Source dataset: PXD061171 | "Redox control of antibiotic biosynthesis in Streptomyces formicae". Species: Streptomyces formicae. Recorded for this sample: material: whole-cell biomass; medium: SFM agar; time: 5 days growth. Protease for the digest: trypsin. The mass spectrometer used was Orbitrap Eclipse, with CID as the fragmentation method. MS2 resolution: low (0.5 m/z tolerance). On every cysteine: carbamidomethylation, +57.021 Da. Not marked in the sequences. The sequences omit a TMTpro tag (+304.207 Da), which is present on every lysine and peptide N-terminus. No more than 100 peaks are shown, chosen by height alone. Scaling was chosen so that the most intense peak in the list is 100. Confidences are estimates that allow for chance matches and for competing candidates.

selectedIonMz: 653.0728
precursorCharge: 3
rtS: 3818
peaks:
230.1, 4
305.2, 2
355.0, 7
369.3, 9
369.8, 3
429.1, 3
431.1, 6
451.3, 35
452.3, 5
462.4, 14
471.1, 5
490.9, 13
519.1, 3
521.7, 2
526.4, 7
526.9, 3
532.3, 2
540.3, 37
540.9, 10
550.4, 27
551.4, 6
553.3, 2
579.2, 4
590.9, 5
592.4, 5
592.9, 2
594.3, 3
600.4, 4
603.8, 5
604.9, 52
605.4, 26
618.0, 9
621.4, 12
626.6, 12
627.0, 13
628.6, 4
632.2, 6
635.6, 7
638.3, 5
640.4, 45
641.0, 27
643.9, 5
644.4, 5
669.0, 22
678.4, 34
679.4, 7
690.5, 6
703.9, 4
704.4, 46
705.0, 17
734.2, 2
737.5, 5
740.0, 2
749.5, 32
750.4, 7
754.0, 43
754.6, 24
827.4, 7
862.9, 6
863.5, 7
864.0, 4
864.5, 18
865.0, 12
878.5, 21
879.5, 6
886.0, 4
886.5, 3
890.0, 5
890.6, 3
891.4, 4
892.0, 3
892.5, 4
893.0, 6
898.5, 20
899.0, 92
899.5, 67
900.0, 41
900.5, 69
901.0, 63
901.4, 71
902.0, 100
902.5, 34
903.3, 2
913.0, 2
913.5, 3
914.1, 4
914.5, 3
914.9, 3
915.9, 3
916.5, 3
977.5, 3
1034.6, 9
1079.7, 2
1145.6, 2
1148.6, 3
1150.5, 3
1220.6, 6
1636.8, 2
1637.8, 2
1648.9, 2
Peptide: KWGVEAGAVK
Estimated confidence: very high, 99%
Modifications: only the fixed ones; Elemental formula: C72[13C]21H152N16[15N]6O22; Precursor error: -0.6 ppm; Matched intensity: 35%; Backbone bonds with an ion: 9 of 9; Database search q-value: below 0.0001; Protein: Putative arginine/ornithine binding protein (KY5_5402c, A0A291QF40); Residues: 301-310; Taxon: Streptomyces formicae; Measured neutral mass: 1956.197 Da; Order taken from the database: none
Peaks accounted for:
451.3  y1
550.4  y2
621.4  y3
678.4  y4
749.5  y5
878.5  y6
977.5  y7
1034.6  y8
1220.6  y9
737.5  b1
369.3  b1²⁺
462.4  b2²⁺
490.9  b3²⁺
1079.7  b4
540.3  b4²⁺
604.9  b5²⁺
640.4  b6²⁺
669.0  b7²⁺
704.4  b8²⁺
754.0  b9²⁺
452.3  y1 M+1
551.4  y2 M+1
679.4  y4 M+1
750.4  y5 M+1
879.5  y6 M+1